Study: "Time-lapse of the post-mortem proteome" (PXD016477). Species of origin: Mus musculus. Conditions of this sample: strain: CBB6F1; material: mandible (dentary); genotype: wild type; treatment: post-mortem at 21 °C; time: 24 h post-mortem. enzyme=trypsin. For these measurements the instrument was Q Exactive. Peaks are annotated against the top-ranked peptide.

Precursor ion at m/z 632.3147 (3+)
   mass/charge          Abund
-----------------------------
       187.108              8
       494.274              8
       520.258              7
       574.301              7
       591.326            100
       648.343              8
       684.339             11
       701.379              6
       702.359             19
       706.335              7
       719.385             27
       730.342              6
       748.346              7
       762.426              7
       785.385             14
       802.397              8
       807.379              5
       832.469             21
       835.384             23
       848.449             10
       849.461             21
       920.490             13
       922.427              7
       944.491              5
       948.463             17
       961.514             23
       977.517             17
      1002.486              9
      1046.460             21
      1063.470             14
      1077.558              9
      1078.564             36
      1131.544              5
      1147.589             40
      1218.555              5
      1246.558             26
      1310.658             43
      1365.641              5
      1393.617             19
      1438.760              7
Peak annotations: {"494.27": "y4", "591.33": "y5", "719.39": "y6", "832.47": "y7", "961.51": "y8", "1147.59": "y9", "574.30": "y9++", "1310.66": "y10", "1438.76": "y11", "748.35": "b6", "1063.47": "b8", "701.38": "y6-H2O", "702.36": "y6-NH3", "944.49": "y8-NH3", "730.34": "b6-H2O", "520.26": "internal PMKY", "706.34": "internal PMKYW", "835.38": "internal PMKYWE"}
Sequences that fit:
#1 NNPMKYWEIQPATFR - very high, 99%
Chemical formula: C87H127N23O23S
Share of listed intensity explained: 57%
Bonds covered: 8 of 14
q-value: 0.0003
Species: Mus musculus
Peptide ends: one end was not made by the enzyme
Residues the ladder does not order: N1-M4, A12-R15